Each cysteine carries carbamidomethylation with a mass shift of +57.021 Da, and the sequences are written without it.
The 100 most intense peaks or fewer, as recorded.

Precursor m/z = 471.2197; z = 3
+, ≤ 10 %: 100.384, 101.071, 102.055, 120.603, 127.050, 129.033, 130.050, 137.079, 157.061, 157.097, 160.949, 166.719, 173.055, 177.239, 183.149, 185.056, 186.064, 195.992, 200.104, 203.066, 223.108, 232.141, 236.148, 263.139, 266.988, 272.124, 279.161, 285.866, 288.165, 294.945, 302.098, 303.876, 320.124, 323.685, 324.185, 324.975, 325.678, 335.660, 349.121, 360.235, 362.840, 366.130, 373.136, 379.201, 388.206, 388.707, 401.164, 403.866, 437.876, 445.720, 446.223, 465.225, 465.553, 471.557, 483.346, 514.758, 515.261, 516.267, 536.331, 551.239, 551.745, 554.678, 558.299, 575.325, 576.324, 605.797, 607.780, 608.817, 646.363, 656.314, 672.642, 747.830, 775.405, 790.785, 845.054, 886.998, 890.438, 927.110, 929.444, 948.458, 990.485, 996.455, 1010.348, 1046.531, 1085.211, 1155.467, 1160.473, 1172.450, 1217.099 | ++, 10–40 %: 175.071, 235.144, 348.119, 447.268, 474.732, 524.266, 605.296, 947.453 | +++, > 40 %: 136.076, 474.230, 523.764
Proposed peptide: DSYVGDEAQSKRG [0.99]
Modified residues: none | Formula: C57H90N18O24 | Calculated monoisotopic mass: 1410.6375 Da | Precursor mass error: -0.2 ppm | Observed mass: 1410.637 Da
Peaks accounted for:
y2 +RG	232.141
y3 +K	360.235
y4 +S	447.268
y5 +Q	575.325
y5^2+	288.165
y6 +A	646.363
y6^2+	323.685
y7 +E	775.405
y7^2+	388.206
y8 +D	890.438
y8^2+	445.720
y9 +G	947.453
y9^2+	474.230
y10 +V	1046.531
y10^2+	523.764
y11^2+ +Y	605.296
y11^3+	403.866
b2 +DS	203.066
b3 +Y	366.130
y5-NH3	558.299
y5-H2O^2+	279.161
y7-H2O^2+	379.201
y9-H2O	929.444
y9-H2O^2+	465.225
y10-H2O^2+	514.758
b2-H2O	185.056
b3-H2O	348.119
a2	175.071
int VG	157.097
int GD	173.055
int AQ	200.104
int YV-CO	235.144
int YV	263.139
int VGD	272.124
int GDE	302.098
int GDEA	373.136
int VGDE	401.164
immonium Q	101.071
immonium E	102.055
immonium Y	136.076
immonium Y iso1	137.079
int YV-CO iso1	236.148
y6^2+ iso1	324.185
b3-H2O iso1	349.121
y7^2+ iso1	388.707
y8^2+ iso1	446.223
y9^2+ iso1	474.732
y10-H2O^2+ iso1	515.261
y10^2+ iso1	524.266
y5 iso1	576.324
y11^2+ iso1	605.797
y9 iso1	948.458

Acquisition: The sample material stems from Homo sapiens. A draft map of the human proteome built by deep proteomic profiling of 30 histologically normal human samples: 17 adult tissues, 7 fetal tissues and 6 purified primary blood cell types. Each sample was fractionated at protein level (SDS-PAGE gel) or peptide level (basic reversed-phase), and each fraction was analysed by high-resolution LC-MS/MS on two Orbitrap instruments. Fragmentation | HCD.